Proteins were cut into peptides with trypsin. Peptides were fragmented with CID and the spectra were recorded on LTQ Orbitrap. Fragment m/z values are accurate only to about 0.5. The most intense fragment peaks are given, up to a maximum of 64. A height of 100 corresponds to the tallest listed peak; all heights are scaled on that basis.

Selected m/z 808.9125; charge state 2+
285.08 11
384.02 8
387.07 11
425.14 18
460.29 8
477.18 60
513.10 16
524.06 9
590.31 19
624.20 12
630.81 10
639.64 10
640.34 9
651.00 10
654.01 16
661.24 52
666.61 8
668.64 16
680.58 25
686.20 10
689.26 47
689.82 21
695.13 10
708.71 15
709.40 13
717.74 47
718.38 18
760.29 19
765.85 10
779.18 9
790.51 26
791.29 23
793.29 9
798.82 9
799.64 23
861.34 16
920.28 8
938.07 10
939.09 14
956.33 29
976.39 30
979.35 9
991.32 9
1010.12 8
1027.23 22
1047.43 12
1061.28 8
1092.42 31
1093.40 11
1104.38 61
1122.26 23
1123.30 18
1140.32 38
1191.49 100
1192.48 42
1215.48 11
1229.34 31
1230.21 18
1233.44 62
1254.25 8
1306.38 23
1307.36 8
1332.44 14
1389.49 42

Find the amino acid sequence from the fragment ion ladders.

Precursor m/z 808.9125, charge 2+, neutral mass 1615.810 Da.

y-ion series, C-terminus onward, starting at 19.018 (water plus a proton):
y? 477.18: +458.16 = an open gap
y? 590.31: +113.13 = L/I
y? 661.24: +70.93 = A
y? 760.29: +99.05 = V
y? 861.34: +101.05 = T
y? 976.39: +115.05 = D
y? 1047.43: +71.04 = A
y? 1104.38: +56.95 = G
y? 1233.44: +129.06 = E
y? 1332.44: +99.00 = V
y? 1389.49: +57.05 = G
Step from the last y ion to MH+: 227.33 = tentatively A + R, or K/Q + V, or L/I + N, order unknown

b series | from N-terminus | start H+ (1.007):
b? 285.08: +284.07 = tentatively F + H, or H + M(+15.99), or K/Q + R, order unknown
b? 384.02: +98.94 = V
b? 513.10: +129.08 = E
b? 956.33: +443.23 = an open gap
b? 1027.23: +70.90 = A
b? 1140.32: +113.09 = L/I
MH+ minus water minus the last b ion: 458.49 = an open gap

These steps get as far as [227.33]GVEGADTVAL[458.16], leaving the gaps open. L = Leu or Ile.

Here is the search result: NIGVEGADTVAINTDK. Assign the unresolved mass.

227.33 Da is NI, whose residues add up to 227.127.
458.16 Da is NTDK, whose residues add up to 458.213.
Peptide mass: 1615.805 Da (calculated).

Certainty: 0.99
Annotation: 285.08 is b3+, 384.02 is b4+, 477.18 is y4+, 513.10 is b5+, 524.06 is y10++, 590.31 is y5+, 624.20 is b7-NH3+, 661.24 is y6+, 666.61 is y13++, 695.13 is y14++, 760.29 is y7+, 799.64 is p-H2O++, 861.34 is y8+, 956.33 is b10+, 976.39 is y9+, 1027.23 is b11+, 1047.43 is y10+, 1104.38 is y11+, 1140.32 is b12+, 1215.48 is y12-H2O+, 1233.44 is y12+, 1332.44 is y13+, 1389.49 is y14+